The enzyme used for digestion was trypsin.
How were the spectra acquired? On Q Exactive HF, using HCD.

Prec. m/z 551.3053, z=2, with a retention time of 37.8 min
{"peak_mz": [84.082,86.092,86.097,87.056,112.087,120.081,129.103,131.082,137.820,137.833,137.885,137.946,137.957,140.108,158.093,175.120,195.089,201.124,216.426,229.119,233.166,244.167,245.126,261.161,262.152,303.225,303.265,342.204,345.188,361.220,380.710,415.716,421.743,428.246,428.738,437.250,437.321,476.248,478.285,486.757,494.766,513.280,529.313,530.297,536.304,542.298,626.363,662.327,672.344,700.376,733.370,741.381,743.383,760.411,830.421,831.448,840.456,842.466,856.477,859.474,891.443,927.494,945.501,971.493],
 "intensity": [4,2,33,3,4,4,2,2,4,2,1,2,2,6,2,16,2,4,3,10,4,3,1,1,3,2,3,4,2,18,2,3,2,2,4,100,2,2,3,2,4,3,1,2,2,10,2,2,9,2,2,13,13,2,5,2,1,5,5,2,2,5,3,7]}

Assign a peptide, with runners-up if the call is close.
IDIAGRDVSR - very high

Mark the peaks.
175.12 (y1); 262.15 (y2); 361.22 (y3); 476.25 (y4); 345.19 (y6^2+); 760.41 (y7); 380.71 (y7^2+); 437.25 (y8^2+); 494.77 (y9^2+); 229.12 (b2); 342.20 (b3); 626.36 (b6); 840.46 (b8); 927.49 (b9); 158.09 (y1-NH3); 245.13 (y2-NH3); 672.34 (y6-NH3); 743.38 (y7-NH3); 428.25 (y8-H2O^2+); 428.74 (y8-NH3^2+); 971.49 (y9-NH3); 201.12 (a2); 542.30 (precursor-H2O^2+); 86.10 (imm. L/I); 112.09 (imm. R-NH3)

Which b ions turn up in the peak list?
b2, b3, b6, b8 and b9.

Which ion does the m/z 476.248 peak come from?
Peak m/z 476.248 -> y4: the last 4 residues (DVSR), charge 1+.

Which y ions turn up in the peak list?
y1, y2, y3, y4, y6, y7, y8 and y9.

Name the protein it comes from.
Alpha-centractin (ACTR1A, P61163), residues 183 to 192.